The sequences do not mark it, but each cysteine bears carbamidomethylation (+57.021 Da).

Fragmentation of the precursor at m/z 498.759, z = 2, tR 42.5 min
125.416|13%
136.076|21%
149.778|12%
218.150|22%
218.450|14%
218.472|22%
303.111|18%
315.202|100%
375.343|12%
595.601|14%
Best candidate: no peptide assigned
Observed mass: 995.503 Da

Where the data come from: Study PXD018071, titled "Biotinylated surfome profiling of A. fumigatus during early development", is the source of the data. Sample species: Aspergillus fumigatus CEA10. Sample conditions: strain: CEA10; extract: SDS buffer extract. The protease used was trypsin. MS used: Q Exactive HF.